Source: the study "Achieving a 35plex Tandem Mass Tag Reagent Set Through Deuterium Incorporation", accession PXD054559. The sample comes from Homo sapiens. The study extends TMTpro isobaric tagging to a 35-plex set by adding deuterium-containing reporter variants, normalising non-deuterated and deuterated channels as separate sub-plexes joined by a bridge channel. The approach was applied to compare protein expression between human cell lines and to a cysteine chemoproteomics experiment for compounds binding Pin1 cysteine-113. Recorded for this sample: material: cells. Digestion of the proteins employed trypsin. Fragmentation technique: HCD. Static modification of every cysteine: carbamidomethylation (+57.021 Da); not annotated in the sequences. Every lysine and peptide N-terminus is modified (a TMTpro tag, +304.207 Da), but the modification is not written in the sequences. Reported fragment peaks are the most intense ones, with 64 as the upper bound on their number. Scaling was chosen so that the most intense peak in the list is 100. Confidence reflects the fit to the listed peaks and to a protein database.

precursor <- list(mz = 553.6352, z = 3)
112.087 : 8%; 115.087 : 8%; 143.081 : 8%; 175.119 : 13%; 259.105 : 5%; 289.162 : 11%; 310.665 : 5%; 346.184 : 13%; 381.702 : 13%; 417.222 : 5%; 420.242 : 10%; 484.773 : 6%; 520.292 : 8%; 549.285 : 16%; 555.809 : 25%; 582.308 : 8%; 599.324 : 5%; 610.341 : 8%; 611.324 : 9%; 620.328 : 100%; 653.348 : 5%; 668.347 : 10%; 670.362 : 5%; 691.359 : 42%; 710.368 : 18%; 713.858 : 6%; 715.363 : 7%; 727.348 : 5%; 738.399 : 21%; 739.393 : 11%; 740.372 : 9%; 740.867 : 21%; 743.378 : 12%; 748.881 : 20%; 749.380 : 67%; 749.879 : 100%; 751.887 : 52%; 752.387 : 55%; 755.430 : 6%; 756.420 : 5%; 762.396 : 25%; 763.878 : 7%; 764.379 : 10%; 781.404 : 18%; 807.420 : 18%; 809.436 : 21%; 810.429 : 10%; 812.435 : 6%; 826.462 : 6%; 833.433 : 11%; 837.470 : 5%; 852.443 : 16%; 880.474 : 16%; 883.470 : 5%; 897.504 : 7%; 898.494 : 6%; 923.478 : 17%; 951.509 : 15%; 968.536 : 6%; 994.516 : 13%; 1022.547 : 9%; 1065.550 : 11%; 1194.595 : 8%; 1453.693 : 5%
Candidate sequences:
#1 DEAATTWEK [98%]
Order taken from the database: T5-K9
Ion assignments: b1 420.242, y5(2+) 484.773, y6(2+) 520.292, b2 549.285, y7(2+) 555.809, y8-H2O(2+) 611.324, b3 620.328, b4 691.359, y5-NH3 951.509, y5 968.536, y6-NH3 1022.547